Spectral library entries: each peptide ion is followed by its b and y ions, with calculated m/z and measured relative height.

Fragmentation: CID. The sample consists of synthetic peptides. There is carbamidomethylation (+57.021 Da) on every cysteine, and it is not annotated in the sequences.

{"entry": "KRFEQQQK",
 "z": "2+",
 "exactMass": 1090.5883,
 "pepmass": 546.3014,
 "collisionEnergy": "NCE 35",
 "productMz": [275.171,285.203,404.203,409.219,432.272,473.249,482.254,531.289,561.314,660.331,689.373,807.400,817.432,945.490,963.501],
 "RelativeIntensity": [4,8,2,6,3,17,100,20,26,3,21,15,36,28,19],
 "assignment": ["y2","b2","y6++","b6++","b3","b7++","y7++","y4","b4","y5","b5","y6","b6","b7","y7"]}

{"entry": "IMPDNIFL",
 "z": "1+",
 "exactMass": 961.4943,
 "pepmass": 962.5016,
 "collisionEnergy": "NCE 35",
 "productMz": [571.254,684.339,718.377,831.407,849.417],
 "RelativeIntensity": [6,48,100,28,2],
 "assignment": ["b5","b6","y6","b7","y7"]}

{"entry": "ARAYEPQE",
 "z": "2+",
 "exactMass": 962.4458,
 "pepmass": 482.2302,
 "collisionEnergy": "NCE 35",
 "productMz": [148.060,228.146,276.119,344.674,373.172,408.704,446.712,462.246,502.214,591.289,688.341,736.315,816.400],
 "RelativeIntensity": [13,3,2,4,77,45,3,10,5,100,3,2,58],
 "assignment": ["y1","b2","y2","b6++","y3","b7++","y7++","b4","y4","b5","b6","y6","b7"]}

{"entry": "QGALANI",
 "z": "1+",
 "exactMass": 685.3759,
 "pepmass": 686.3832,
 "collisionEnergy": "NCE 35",
 "productMz": [246.145,257.124,317.182,370.208,430.266,441.246,501.303,555.289,558.325],
 "RelativeIntensity": [7,19,12,36,43,95,17,100,5],
 "assignment": ["y2","b3","y3","b4","y4","b5","y5","b6","y6"]}